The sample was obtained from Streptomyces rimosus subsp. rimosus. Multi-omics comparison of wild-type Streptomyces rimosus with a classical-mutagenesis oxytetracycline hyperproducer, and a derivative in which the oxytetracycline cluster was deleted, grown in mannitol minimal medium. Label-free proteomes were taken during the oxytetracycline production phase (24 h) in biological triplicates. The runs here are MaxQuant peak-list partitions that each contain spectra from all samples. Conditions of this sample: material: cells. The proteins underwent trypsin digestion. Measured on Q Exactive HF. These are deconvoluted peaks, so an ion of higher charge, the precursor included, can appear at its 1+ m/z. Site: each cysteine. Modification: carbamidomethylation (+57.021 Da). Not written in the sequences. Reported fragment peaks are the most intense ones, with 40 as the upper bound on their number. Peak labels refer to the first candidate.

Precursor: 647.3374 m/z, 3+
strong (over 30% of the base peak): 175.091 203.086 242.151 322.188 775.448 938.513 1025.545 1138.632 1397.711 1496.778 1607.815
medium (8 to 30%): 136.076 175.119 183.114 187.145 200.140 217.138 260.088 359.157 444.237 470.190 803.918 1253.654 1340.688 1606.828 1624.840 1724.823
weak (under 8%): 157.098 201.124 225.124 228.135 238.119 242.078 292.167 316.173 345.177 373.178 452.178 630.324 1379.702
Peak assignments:
| m/z | ion |
|---|---|
| 175.119 | y1 |
| 322.188 | y2 |
| 775.448 | y6 |
| 938.513 | y7 |
| 1025.545 | y8 |
| 1138.632 | y9 |
| 1253.654 | y10 |
| 1340.688 | y11 |
| 1397.711 | y12 |
| 1496.778 | y13 |
| 1624.840 | y14 |
| 203.086 | b2 |
| 316.173 | b3 |
| 630.324 | y5-NH3 |
| 1379.702 | y12-H2O |
| 1606.828 | y14-H2O |
| 1607.815 | y14-NH3 |
| 803.918 | y14-H2O++ |
| 175.091 | a2 |
| 157.098 | int VG |
| 183.114 | int IS-H2O |
| 200.140 | int QV-CO |
| 201.124 | int IS |
| 228.135 | int QV |
| 242.078 | int GSD-H2O |
| 242.151 | int IQ |
| 260.088 | int GSD |
| 292.167 | int YK |
| 359.157 | int VGSD |
| 136.076 | immonium Y |
Matches:
1. AMIQVGSDISYKPVEFR: 99%
Modified residues: none
Precursor error: +1.6 ppm